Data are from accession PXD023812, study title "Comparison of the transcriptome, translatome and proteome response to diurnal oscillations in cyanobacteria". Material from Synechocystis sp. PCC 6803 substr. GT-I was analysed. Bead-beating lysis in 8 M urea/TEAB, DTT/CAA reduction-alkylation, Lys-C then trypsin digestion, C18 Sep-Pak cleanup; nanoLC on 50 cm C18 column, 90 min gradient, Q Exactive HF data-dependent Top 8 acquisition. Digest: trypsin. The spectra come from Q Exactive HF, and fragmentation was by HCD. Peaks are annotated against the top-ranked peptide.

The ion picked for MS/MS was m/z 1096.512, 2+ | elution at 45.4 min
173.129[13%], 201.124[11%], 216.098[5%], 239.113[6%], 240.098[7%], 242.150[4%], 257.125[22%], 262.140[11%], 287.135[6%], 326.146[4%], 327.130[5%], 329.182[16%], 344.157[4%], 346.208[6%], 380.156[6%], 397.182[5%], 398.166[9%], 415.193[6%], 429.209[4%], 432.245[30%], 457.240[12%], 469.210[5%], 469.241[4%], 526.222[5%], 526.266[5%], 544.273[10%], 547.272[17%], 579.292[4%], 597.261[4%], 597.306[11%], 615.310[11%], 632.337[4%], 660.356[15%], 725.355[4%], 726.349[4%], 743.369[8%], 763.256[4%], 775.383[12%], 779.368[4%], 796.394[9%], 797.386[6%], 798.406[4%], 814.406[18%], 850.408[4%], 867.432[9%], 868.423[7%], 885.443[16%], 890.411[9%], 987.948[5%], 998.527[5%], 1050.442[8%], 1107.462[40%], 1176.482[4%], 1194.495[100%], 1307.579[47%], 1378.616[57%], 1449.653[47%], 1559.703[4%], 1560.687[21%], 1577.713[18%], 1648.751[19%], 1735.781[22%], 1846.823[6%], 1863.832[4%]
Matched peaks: 262.140 (y2+), 432.245 (y4+), 547.272 (y5+), 660.356 (y6+), 775.383 (y7+), 890.411 (y8+), 1050.442 (y9+), 1107.462 (y10+), 1194.495 (y11+), 1307.579 (y12+), 1378.616 (y13+), 1449.653 (y14+), 1577.713 (y15+), 1648.751 (y16+), 1735.781 (y17+), 1863.832 (y18+), 201.124 (b2+), 329.182 (b3+), 457.240 (b4+), 544.273 (b5+), 615.310 (b6+), 743.369 (b7+), 814.406 (b8+), 885.443 (b9+), 998.527 (b10+), 1176.482 (y11-H2O+), 1559.703 (y15-H2O+), 1560.687 (y15-NH3+), 1846.823 (y18-NH3+), 987.948 (y19-NH3++), 526.266 (b5-H2O+), 725.355 (b7-H2O+), 726.349 (b7-NH3+), 796.394 (b8-H2O+), 797.386 (b8-NH3+), 867.432 (b9-H2O+), 868.423 (b9-NH3+), 173.129 (a2+), 216.098 (internal QS), 242.150 (internal LQ), 257.125 (internal QQ), 287.135 (internal QSA), 326.146 (internal QQS-H2O), 344.157 (internal QQS), 415.193 (internal QQSA)
Match: SLQQSAQAAISGC(cam)DDLDGLDK, probability 99%
Modified residues: carbamidomethylation on C13
Formula: C88H146N26O37S
Calculated monoisotopic mass: 2191.0063 Da
Share of listed intensity explained: 88%
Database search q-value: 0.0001
Source protein: Phenylalanine--tRNA ligase alpha subunit (pheS, Q55187)
Residues: 11-31
Precursor neutral mass: 2191.009 Da
Order not fixed by the main ion series: S1-L2, G18-L19, D20-K21